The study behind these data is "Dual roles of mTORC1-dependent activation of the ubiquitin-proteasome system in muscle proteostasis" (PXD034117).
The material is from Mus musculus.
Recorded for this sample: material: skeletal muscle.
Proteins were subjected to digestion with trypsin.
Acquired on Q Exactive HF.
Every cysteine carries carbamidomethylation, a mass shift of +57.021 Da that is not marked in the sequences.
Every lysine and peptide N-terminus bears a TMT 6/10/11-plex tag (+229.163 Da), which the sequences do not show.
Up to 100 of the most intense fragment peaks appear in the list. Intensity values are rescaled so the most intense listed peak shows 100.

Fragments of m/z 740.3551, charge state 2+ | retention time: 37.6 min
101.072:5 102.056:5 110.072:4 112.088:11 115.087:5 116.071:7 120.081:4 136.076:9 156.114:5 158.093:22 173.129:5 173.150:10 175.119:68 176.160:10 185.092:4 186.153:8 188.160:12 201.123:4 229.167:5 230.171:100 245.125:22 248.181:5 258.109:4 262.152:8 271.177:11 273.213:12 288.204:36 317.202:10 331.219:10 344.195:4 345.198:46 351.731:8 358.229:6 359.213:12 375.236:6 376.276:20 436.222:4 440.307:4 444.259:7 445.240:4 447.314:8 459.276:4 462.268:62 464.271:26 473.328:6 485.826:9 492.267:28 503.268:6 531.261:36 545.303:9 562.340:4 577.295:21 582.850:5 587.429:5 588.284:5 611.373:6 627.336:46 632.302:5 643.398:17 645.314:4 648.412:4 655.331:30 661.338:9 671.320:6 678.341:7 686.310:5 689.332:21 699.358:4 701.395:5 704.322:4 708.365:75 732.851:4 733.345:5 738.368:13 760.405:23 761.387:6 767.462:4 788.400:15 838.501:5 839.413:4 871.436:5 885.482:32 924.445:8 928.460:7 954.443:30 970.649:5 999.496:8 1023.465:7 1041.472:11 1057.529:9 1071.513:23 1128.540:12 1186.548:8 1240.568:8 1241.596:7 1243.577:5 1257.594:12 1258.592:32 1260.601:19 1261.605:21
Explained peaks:
- 175.119: y1
- 262.152: y2
- 375.236: y3
- 462.268: y4
- 577.295: y5
- 678.341: y6
- 345.198: b1
- 492.267: b2
- 655.331: b3
- 158.093: y1-NH3
- 245.125: y2-NH3
- 444.259: y4-H2O
- 445.240: y4-NH3
- 924.445: y8-CH4SO
- 1071.513: y9-CH4SO
- 738.368: b4-CH4SO
- 839.413: b5-CH4SO
- 954.443: b6-CH4SO
- 1041.472: b7-CH4SO
- 1241.596: b9-CH4SO
- 317.202: a1
- 464.271: a2
- 627.336: a3
- 112.088: immonium R-NH3
- 120.081: immonium F
- 136.076: immonium Y
- 230.171: intact tag
Suggested sequence: DFYM(ox)TDSISR (0.99)
Formula: C61[13C]4H99N14[15N]O22S | Precursor mass error: +2.8 ppm | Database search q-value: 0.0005 | Species: Mus musculus | Measured neutral mass: 1478.696 Da | Stretches of unproven order: none